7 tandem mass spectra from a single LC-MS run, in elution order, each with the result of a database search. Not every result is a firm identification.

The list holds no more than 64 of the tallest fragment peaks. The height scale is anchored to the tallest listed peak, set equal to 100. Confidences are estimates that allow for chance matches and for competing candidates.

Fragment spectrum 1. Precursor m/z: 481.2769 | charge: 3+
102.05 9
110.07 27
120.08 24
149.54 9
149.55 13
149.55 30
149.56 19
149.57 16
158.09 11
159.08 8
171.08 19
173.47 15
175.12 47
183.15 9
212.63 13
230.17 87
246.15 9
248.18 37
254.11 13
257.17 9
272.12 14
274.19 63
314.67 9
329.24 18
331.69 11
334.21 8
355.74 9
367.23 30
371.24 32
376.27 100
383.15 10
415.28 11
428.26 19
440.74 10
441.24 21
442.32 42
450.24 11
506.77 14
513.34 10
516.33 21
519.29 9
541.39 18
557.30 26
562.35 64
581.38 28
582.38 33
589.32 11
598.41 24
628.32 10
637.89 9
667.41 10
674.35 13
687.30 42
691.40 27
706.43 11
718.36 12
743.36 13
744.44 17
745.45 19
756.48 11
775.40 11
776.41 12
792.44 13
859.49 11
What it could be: no reliable match

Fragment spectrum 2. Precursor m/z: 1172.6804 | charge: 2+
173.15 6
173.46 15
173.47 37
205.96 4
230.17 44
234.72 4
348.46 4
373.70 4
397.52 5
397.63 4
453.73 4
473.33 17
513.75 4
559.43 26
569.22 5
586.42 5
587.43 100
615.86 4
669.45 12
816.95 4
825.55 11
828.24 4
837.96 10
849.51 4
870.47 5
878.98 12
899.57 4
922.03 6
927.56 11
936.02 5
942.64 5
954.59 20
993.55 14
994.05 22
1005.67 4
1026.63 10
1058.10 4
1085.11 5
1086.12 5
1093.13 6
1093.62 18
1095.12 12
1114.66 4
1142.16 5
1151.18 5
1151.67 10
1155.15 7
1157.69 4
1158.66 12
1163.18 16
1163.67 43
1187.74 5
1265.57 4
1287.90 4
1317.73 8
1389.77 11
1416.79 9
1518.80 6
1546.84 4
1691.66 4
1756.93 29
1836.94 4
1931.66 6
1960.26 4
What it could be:
  (tmt)-K(tmt)PNEVSFEERPVPK(tmt) via the M+1 peak - 99%
Interpreted peaks:
  230.17 cleaved tag
  473.33 y2
  559.43 a1
  587.43 b1
  615.86 y8 2+
  669.45 y4
  825.55 y5
  837.96 b10 2+
  878.98 y13 2+
  899.57 a4
  927.56 b4
  936.02 b12 2+
  954.59 y6
  1026.63 b5
  1163.18 p-H2O 2+
  1163.67 p-NH3 2+
  1317.73 y9
  1389.77 b8
  1416.79 y10
  1518.80 b9
  1756.93 y13

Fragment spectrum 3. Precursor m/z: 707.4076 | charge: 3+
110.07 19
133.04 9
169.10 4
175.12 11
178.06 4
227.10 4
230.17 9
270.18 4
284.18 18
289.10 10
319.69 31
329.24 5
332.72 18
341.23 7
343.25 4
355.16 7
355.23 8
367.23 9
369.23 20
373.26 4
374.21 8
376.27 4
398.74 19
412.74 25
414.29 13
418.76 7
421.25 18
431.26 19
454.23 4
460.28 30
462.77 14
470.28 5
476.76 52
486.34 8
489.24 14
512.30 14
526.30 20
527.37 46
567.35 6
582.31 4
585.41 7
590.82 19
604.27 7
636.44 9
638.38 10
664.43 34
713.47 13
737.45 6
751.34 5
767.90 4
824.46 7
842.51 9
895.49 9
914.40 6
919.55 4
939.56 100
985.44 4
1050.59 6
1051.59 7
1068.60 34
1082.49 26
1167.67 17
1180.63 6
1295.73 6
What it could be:
  (tmt)-LALHC(cam)QVEPEQVIVVR via the M+1 peak - 90%
Interpreted peaks:
  110.07 imm H
  133.04 imm C(cam)
  175.12 y1
  227.10 EP internal
  230.17 cleaved tag
  289.10 C(cam)Q internal
  332.72 b4 2+
  343.25 b1
  355.16 PEQ internal
  373.26 y3
  412.74 b5 2+
  414.29 b2
  454.23 QVEP internal
  470.28 y8 2+
  476.76 b6 2+
  486.34 y4
  526.30 b7 2+
  527.37 b3
  582.31 b8-NH3 2+
  585.41 y5
  590.82 b8 2+
  636.44 a4
  664.43 b4
  713.47 y6
  767.90 b11 2+
  824.46 b5
  842.51 y7
  939.56 y8
  1050.59 y9-H2O
  1051.59 b7
  1068.60 y9
  1167.67 y10
  1180.63 b8
  1295.73 y11

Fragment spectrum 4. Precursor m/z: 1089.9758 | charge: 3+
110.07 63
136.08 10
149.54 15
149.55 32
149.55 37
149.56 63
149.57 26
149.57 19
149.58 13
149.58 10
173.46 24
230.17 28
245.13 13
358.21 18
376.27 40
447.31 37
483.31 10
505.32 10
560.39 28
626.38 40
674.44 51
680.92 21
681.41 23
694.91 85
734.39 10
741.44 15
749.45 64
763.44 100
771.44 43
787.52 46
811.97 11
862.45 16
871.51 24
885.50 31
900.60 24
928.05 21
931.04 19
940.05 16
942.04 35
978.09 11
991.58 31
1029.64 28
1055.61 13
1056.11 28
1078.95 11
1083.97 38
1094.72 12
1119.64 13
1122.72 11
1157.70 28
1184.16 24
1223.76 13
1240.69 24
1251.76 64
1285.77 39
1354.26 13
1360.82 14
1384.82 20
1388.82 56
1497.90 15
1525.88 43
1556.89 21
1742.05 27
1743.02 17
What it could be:
  (tmt)-IRPATLQIEHHPFLVQQELLNLAK(tmt) via the M+1 peak - 99%
Interpreted peaks:
  110.07 imm H
  230.17 cleaved tag
  245.13 PF internal
  358.21 PFL internal
  376.27 y1
  447.31 y2
  505.32 b7 2+
  560.39 y3
  626.38 b9 2+
  674.44 y4
  694.91 b10 2+
  763.44 b11 2+
  787.52 y5
  811.97 b12 2+
  885.50 b13 2+
  900.60 y6
  931.04 y14-H2O 2+
  940.05 y14 2+
  942.04 b14 2+
  991.58 b15 2+
  1029.64 y7
  1055.61 b16 2+
  1056.11 b16 2+ isotope
  1083.97 p-NH3 3+
  1094.72 a8
  1119.64 b17 2+
  1122.72 b8
  1157.70 y8
  1184.16 b18 2+
  1223.76 a9
  1240.69 b19 2+
  1251.76 b9
  1285.77 y9
  1354.26 b21 2+
  1360.82 a10
  1384.82 y10
  1388.82 b10
  1525.88 b11
  1742.05 y13

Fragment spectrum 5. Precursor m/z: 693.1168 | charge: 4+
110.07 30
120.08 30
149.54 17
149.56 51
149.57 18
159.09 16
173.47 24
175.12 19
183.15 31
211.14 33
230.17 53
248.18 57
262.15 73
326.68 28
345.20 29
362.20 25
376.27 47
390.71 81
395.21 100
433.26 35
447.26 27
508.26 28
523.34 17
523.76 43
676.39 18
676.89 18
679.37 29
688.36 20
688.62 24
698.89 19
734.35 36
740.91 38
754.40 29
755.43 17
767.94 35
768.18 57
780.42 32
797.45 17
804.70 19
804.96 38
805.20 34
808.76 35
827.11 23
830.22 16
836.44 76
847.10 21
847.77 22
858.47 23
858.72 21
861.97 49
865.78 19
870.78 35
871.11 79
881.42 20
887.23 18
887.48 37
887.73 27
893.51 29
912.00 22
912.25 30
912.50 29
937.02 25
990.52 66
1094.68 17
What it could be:
  (tmt)-DYPEFLK(tmt)ELEAGEIREESR via the M+1 peak - 99%
Interpreted peaks:
  120.08 imm F
  175.12 y1
  230.17 cleaved tag
  262.15 y2
  345.20 b1
  395.21 y6 2+
  508.26 b2
  523.76 y9 2+
  676.39 b7 2+
  676.89 b7 2+ isotope
  688.36 p-H2O 4+
  688.62 p-H2O 4+ isotope
  734.35 b4
  740.91 b8 2+
  754.40 y17 3+
  797.45 b9 2+
  808.76 y18 3+
  836.44 b17 3+
  861.97 b10 2+
  881.42 b5
  990.52 b13 2+

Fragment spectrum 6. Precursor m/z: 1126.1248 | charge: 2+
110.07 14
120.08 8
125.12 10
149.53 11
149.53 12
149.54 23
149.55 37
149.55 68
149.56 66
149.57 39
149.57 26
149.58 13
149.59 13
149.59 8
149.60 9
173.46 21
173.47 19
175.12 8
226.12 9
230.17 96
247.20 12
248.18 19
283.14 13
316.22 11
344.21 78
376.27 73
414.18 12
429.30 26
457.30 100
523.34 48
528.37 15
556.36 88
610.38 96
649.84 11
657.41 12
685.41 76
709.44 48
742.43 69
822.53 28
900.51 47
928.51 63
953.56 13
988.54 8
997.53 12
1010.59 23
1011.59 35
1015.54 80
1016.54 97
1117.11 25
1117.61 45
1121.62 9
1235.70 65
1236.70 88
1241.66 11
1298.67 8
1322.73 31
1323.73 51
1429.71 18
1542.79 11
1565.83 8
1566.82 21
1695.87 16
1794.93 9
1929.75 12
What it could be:
  (tmt)-NLVEGWSPQGMIVSFK(tmt) via the M+1 peak - 95%
Interpreted peaks:
  120.08 imm F
  226.12 PQ internal
  230.17 cleaved tag
  283.14 PQG internal
  316.22 a1
  344.21 b1
  376.27 y1
  414.18 PQGM internal
  429.30 a2
  457.30 b2
  523.34 y2
  528.37 a3
  556.36 b3
  610.38 y3
  657.41 a4
  685.41 b4
  709.44 y4
  742.43 b5
  822.53 y5
  900.51 a6
  928.51 b6
  953.56 y6
  997.53 b7-H2O
  1010.59 y7
  1011.59 y7 isotope
  1015.54 b7
  1016.54 b7 isotope
  1117.11 p-NH3 2+
  1117.61 p-NH3 2+ isotope
  1121.62 y8-NH3
  1235.70 y9
  1236.70 y9 isotope
  1322.73 y10
  1323.73 y10 isotope
  1565.83 y12
  1566.82 y12 isotope

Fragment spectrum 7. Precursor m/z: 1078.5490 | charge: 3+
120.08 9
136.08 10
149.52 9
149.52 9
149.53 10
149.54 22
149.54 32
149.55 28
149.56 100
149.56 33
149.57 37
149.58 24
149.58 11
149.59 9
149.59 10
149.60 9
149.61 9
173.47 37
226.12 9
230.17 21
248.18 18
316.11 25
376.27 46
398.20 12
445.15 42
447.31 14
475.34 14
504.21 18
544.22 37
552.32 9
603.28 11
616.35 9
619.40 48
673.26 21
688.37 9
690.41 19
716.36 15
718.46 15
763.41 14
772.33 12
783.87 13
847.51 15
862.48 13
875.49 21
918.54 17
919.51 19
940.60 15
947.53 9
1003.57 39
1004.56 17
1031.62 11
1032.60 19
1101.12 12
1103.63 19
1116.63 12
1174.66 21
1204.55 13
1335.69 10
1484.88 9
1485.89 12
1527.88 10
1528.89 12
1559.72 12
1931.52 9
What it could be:
  (tmt)-SLADFVGLAAC(cam)GGFSYGDVLGAGQGWAK(tmt) via the M+1 peak - 90%
Interpreted peaks:
  120.08 imm F
  136.08 imm Y
  230.17 cleaved tag
  376.27 y1
  447.31 y2
  616.35 b4
  690.41 y4
  763.41 b5
  862.48 b6
  875.49 y6
  919.51 b7
  1003.57 y8
  1032.60 b8
  1103.63 b9
  1116.63 y9
  1174.66 b10

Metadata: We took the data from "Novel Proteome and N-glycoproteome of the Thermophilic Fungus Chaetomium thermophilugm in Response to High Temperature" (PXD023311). The sample under study is from Thermochaetoides thermophila. The digesting enzyme was trypsin. The instrument was Q Exactive Plus, and the fragmentation method was HCD.